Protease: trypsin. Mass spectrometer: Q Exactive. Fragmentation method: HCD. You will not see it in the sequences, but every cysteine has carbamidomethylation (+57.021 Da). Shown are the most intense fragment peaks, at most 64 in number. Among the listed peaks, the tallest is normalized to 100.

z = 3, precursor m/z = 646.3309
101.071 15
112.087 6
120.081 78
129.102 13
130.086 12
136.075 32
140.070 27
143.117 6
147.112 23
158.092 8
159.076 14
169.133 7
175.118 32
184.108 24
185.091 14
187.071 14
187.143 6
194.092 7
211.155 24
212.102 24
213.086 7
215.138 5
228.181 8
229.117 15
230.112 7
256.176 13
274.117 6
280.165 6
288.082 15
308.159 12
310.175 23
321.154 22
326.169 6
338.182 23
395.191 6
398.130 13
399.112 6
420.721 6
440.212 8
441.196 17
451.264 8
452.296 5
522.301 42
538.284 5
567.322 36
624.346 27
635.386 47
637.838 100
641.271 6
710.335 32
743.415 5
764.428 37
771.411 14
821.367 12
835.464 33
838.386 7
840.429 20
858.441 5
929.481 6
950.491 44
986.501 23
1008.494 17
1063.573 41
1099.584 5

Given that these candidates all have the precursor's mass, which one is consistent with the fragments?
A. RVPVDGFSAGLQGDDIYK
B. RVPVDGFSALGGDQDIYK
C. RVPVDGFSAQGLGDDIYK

A
How many b and y ions does each candidate match? 15 for A, 13 for B and 12 for C.

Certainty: almost certain, 99%
Fragment assignments: imm(Q) at 101.071, imm(R-NH3) at 112.087, b2-NH3(2+) at 120.081, y1-H2O at 129.102, y1-NH3 at 130.086, imm(Y) at 136.075, y1 at 147.112, a2 at 228.181, b2 at 256.176, int GDD at 288.082, y2 at 310.175, b8-H2O(2+) at 420.721, b4 at 452.296, y4 at 538.284, b5 at 567.322, b6 at 624.346, y6 at 710.335, a7 at 743.415, b7 at 771.411, y7-NH3 at 821.367, y7 at 838.386, b8-H2O at 840.429, b8 at 858.441, b9 at 929.481, b10 at 986.501, y9 at 1008.494, b11 at 1099.584
Looks chimeric with: QTLDAEIAIYR (2+, m/z 646.85): y1 at 175.118, b2 at 230.112, y2 at 338.182, y3 at 451.264, y4 at 522.301, y5 at 635.386, y6 at 764.428, y7 at 835.464, y8 at 950.491, y9 at 1063.573